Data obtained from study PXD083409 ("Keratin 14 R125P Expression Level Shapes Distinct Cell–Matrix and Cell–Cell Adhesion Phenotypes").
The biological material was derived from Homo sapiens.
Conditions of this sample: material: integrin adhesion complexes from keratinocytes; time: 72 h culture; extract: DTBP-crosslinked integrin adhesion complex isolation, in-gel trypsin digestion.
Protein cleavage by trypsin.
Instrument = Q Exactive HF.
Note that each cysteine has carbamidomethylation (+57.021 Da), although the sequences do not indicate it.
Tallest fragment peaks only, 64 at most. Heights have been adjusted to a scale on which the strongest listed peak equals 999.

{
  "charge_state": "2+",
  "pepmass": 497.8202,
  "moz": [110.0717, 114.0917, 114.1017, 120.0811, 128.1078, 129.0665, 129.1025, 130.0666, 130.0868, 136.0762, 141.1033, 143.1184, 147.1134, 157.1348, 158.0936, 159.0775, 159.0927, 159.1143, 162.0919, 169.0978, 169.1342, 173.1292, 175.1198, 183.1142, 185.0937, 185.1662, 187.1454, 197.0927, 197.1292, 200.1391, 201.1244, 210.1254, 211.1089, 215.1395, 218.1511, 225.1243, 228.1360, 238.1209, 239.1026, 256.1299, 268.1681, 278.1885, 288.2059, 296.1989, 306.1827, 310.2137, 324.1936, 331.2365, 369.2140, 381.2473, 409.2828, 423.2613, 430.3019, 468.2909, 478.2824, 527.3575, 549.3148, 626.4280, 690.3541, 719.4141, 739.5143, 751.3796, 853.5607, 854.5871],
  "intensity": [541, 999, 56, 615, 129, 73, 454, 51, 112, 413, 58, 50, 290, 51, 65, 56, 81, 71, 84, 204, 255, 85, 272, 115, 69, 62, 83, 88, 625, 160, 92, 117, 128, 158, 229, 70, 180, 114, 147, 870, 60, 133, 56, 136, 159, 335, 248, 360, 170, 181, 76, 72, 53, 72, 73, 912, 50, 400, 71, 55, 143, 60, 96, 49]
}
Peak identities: y1 +K 147.11, y2 +A 218.15, y3 +I 331.24, y4 +V 430.30, y5 +P 527.36, y6 +V 626.43, y7 +I 739.51, y8 +N 853.56, b2 +(+42.01)-VN 256.13, b3 +I 369.21, b4 +V 468.29, y1-H2O 129.10, y1-NH3 130.09, y2-H2O 200.14, y2-NH3 201.12, b2-H2O 238.12, b2-NH3 239.10, a1 114.09, a2 228.14, int(VP-CO) 169.13, int(VP) 197.13, int(VPV) 296.20, int(IVP) 310.21, int(IVPV) 409.28
Possible sequences:
  (+42.01)-VNIVPVIAK, probable
Modifications: acetylation on the N-terminus
Calculated mass: 993.6223 Da
Bond coverage: 8 of 8
Order not fixed by the main ion series: none